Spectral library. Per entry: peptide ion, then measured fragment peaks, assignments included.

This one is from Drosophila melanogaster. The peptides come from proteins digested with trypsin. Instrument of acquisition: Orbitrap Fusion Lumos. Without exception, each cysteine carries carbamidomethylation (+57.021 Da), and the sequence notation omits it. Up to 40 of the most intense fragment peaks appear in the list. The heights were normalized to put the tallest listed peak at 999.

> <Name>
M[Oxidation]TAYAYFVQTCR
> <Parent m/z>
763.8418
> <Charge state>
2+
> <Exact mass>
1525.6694
| m/e | INTENSITY | assignment |
| ---: | ---: | ---: |
| 136.07 | 172 | imm Y |
| 249.09 | 328 | b2 |
| 250.12 | 153 |  |
| 283.14 | 208 |  |
| 320.13 | 193 | b3 |
| 406.19 | 103 |  |
| 553.26 | 424 |  |
| 554.25 | 177 |  |
| 564.26 | 138 | y4 |
| 602.32 | 178 |  |
| 649.83 | 146 |  |
| 663.35 | 125 |  |
| 673.37 | 197 |  |
| 716.31 | 502 |  |
| 786.41 | 108 |  |
| 795.36 | 163 |  |
| 800.40 | 125 |  |
| 810.39 | 252 | y6 |
| 817.37 | 418 |  |
| 818.39 | 270 |  |
| 866.40 | 229 |  |
| 889.42 | 147 |  |
| 938.47 | 110 |  |
| 965.49 | 190 |  |
| 973.45 | 502 | y7 |
| 974.49 | 408 |  |
| 1031.54 | 227 |  |
| 1032.01 | 186 |  |
| 1044.49 | 612 | y8 |
| 1045.52 | 308 |  |
| 1082.04 | 188 |  |
| 1101.49 | 151 |  |
| 1117.50 | 150 |  |
| 1189.62 | 144 |  |
| 1207.55 | 535 | y9 |
| 1248.56 | 198 |  |
| 1249.59 | 175 |  |
| 1278.59 | 282 | y10 |
| 1312.62 | 215 |  |
| 2007.11 | 999 |  |
Confidence: firm, 99%

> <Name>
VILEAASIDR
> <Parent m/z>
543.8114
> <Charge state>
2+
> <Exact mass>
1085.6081
| m/e | INTENSITY | assignment |
| ---: | ---: | ---: |
| 112.84 | 14 |  |
| 120.08 | 16 |  |
| 136.07 | 38 |  |
| 143.84 | 19 |  |
| 175.12 | 48 | y1 |
| 178.18 | 35 |  |
| 185.16 | 301 | a2 |
| 199.18 | 33 |  |
| 201.12 | 29 | int(SI) |
| 213.16 | 166 | b2 |
| 215.14 | 36 |  |
| 243.13 | 56 |  |
| 249.16 | 38 |  |
| 490.25 | 72 |  |
| 561.30 | 102 | y5 |
| 575.31 | 84 |  |
| 632.34 | 384 | y6 |
| 674.37 | 48 |  |
| 688.39 | 83 |  |
| 710.64 | 45 |  |
| 761.38 | 395 | y7 |
| 810.36 | 47 |  |
| 874.46 | 999 | y8 |
| 975.48 | 50 |  |
Confidence: firm, 99%